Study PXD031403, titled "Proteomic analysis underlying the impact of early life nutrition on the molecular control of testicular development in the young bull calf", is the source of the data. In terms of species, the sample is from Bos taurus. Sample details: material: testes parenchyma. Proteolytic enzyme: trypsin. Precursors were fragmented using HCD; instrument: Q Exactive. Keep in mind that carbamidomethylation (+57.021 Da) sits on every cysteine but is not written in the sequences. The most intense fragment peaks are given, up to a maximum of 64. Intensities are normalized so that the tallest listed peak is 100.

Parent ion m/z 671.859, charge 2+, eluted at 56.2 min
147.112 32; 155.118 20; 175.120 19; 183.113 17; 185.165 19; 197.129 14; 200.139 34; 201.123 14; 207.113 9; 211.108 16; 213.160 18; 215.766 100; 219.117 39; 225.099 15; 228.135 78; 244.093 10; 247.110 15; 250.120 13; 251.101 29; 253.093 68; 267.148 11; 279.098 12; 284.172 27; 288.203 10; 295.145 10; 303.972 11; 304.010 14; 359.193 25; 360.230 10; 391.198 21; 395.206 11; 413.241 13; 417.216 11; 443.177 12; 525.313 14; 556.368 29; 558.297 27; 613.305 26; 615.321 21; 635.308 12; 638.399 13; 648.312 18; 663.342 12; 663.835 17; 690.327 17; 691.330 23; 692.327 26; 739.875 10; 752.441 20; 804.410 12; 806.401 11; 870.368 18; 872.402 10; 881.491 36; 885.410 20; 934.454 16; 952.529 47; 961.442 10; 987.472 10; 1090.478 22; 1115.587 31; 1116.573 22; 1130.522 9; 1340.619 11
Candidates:
1. LNYAENLLQHK, confident
Chemical formula: C60H95N17O18
Monoisotopic mass: 1341.7041 Da
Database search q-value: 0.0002
Taxon: Bos taurus
Neutral mass: 1341.703 Da
Interpreted peaks: y1 at 147.11; a2 at 200.14; b2-NH3 at 211.11; b2 at 228.14; y2-NH3 at 267.15; y2 at 284.17; b3 at 391.20; y3-NH3 at 395.21; y4 at 525.31; y9++ at 558.30; y10++ at 615.32; y5 at 638.40; parent-NH3++ at 663.34; y6 at 752.44; y7 at 881.49; y8 at 952.53; y9 at 1115.59